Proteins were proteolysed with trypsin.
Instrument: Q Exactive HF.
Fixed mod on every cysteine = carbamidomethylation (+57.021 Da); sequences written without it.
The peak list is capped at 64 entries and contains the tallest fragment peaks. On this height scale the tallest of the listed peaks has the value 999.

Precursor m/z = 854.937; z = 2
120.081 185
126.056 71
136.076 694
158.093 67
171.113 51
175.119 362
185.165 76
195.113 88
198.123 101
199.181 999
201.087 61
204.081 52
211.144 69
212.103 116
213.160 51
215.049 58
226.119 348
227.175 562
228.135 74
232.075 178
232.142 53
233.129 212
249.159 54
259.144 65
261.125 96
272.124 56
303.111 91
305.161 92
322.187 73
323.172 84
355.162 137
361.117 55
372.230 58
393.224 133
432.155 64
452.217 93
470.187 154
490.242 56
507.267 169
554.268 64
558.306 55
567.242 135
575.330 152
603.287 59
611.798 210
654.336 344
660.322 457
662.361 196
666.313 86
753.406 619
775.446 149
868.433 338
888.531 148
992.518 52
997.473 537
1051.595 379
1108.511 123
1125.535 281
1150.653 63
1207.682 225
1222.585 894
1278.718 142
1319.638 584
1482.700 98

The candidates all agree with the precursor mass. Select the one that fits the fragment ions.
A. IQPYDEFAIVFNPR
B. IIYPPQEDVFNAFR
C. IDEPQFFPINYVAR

B, which is IIYPPQEDVFNAFR. b and y ions matched: 1 for A, 15 for B and 1 for C.

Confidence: 0.99
Fragment matches:
* 175.119 = y1
* 322.187 = y2
* 393.224 = y3
* 507.267 = y4
* 654.336 = y5
* 753.406 = y6
* 868.433 = y7
* 997.473 = y8
* 1125.535 = y9
* 1222.585 = y10
* 611.798 = y10^2
* 1319.638 = y11
* 660.322 = y11^2
* 1482.700 = y12
* 227.175 = b2
* 158.093 = y1-NH3
* 305.161 = y2-NH3
* 490.242 = y4-NH3
* 1108.511 = y9-NH3
* 554.268 = y9-H2O^2
* 603.287 = y10-NH3^2
* 372.230 = b3-H2O
* 199.181 = a2
* 195.113 = int(PP)
* 198.123 = int(PQ-CO)
* 226.119 = int(PQ)
* 233.129 = int(YP-CO)
* 261.125 = int(YP)
* 323.172 = int(PPQ)
* 355.162 = int(PQE)
* 452.217 = int(PPQE)
* 470.187 = int(PQED)
* 567.242 = int(PPQED)
* 666.313 = int(PPQEDV)
* 120.081 = imm(F)
* 136.076 = imm(Y)
Probable co-eluting peptide: ACAEAGVYLISPFVGR/2 at m/z 855.44, with b2 232.075, y2 232.142, b3 303.111, b4 432.155, y5 575.330, y6 662.361, y7 775.446, y8 888.531, y9 1051.595, y11 1207.682, y12 1278.718